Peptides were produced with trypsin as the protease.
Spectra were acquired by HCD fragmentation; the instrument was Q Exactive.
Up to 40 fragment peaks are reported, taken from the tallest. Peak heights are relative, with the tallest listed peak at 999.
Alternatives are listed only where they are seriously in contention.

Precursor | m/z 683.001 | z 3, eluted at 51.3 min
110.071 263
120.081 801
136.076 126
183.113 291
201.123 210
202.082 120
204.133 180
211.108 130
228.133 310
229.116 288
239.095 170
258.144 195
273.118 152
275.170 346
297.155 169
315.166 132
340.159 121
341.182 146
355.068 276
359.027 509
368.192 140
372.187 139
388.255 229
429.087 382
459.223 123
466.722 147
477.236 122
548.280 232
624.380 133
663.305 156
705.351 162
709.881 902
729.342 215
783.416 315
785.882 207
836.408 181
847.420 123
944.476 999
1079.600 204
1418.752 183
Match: LDFTIDFNHPAIDASSQR, 99%
Chemical formula: C90H135N25O30
Matched intensity: 41%
Bond coverage: 10 of 17
Neutral mass: 2045.981 Da
Peaks accounted for: 548.280 (y5+), 663.305 (y6+), 847.420 (y8+), 944.476 (y9+), 729.342 (y13++), 836.408 (y15++), 229.116 (b2+), 477.236 (b4+), 705.351 (b6+), 785.882 (b14++), 211.108 (b2-H2O+), 459.223 (b4-H2O+), 201.123 (a2+), 110.071 (imm(H)), 120.081 (imm(F))